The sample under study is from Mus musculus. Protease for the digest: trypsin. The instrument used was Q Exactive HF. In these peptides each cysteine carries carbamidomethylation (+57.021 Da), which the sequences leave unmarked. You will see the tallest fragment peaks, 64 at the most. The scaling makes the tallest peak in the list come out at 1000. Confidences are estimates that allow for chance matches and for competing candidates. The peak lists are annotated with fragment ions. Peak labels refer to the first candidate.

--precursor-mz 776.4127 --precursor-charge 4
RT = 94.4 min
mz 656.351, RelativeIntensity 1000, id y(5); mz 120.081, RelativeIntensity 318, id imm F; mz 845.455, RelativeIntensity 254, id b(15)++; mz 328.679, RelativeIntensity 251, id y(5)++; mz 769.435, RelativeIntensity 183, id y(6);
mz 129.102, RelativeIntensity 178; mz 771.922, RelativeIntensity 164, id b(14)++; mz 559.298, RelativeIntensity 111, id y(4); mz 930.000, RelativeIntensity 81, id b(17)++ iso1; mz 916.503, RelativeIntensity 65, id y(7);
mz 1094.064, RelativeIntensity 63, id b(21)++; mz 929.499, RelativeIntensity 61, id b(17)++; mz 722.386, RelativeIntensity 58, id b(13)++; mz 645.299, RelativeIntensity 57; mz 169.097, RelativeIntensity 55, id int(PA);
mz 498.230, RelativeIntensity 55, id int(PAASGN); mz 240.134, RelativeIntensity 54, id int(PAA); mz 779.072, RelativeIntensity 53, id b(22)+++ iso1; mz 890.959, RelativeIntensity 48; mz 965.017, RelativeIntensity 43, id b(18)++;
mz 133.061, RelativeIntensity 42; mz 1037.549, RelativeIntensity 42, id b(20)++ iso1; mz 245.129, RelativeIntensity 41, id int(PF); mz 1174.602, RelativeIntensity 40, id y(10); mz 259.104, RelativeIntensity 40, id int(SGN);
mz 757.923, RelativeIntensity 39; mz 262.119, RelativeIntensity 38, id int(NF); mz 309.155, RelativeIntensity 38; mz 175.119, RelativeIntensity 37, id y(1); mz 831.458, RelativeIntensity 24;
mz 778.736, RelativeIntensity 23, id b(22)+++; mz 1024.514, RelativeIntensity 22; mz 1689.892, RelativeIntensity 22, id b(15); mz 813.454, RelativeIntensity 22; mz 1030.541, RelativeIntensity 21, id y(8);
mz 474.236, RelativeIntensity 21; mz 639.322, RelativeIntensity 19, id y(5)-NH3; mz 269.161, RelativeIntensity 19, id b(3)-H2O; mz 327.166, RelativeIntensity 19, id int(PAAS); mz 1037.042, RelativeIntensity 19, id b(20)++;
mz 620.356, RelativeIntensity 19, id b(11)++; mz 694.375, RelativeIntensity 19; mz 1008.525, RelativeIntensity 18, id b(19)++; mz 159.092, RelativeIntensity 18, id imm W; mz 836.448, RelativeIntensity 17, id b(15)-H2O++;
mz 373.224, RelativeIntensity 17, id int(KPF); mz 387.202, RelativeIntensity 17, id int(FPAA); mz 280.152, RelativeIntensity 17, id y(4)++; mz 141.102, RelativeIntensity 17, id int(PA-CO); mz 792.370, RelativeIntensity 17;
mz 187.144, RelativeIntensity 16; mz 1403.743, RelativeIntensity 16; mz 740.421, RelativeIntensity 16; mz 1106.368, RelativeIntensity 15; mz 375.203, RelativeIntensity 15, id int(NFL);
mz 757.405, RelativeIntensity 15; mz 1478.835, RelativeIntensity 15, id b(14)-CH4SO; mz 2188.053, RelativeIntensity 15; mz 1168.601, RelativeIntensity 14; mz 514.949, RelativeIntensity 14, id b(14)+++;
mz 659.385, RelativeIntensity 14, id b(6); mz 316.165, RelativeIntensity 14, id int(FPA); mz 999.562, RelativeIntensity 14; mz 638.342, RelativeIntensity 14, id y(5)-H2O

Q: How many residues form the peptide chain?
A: Length: 28 residues.

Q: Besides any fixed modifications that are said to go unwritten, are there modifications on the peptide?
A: Modified: yes (oxidation on M12).

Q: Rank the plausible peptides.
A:
  GTKPFKPLEQLM[Oxidation]GVFPAASGNFLPPTWR | 0.99

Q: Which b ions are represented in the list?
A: b6, b11, b13, b14, b15, b17, b18, b19, b20, b21 and b22.